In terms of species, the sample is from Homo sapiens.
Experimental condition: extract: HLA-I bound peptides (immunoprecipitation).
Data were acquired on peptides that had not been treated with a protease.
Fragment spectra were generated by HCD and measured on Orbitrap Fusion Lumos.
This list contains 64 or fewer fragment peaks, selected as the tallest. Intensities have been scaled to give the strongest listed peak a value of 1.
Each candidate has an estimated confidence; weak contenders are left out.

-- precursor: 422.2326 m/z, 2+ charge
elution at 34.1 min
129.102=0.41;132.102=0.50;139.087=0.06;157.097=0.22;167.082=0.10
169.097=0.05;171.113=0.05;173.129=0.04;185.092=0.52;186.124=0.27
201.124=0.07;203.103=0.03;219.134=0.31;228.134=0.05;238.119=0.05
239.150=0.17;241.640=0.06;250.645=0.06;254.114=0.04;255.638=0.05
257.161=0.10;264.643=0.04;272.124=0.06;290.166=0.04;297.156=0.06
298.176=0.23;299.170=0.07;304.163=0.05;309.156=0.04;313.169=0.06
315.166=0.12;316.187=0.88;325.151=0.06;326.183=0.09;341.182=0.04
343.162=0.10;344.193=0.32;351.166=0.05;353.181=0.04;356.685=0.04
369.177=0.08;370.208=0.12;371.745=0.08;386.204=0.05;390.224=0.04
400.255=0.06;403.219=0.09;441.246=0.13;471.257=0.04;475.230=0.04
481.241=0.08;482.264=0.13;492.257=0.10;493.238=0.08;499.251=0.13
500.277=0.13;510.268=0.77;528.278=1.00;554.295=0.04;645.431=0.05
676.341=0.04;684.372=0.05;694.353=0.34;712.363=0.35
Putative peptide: GKASPSPSL
ID confidence: 0.99
Could also be: none
Modified residues: none
Precursor error: +1.0 ppm
Share of listed intensity explained: 76%
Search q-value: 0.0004
From protein: SH2 domain-containing protein 3C (SH2D3C, Q8N5H7)
Position in protein: 476-484
Species: Homo sapiens
Observed mass: 842.451 Da
Annotated peaks:
528.278: b6
316.187: y3
510.268: b6-H2O
185.092: internal SP
132.102: y1
712.363: b8
694.353: b8-H2O
344.193: b4
219.134: y2
186.124: b2
298.176: y3-H2O
157.097: internal SP-CO
239.150: b3-H2O
500.277: y5
441.246: b5
482.264: y5-H2O
167.082: internal SP-H2O
343.162: internal ASPS
257.161: b3
403.219: y4
326.183: b4-H2O
369.177: internal SPSP
201.124: y2-H2O
313.169: b7++
272.124: internal SPS
304.163: b7-H2O++
169.097: b2-NH3
255.638: b6-H2O++
684.372: a8
254.114: internal SPS-H2O
356.685: b8++
264.643: b6++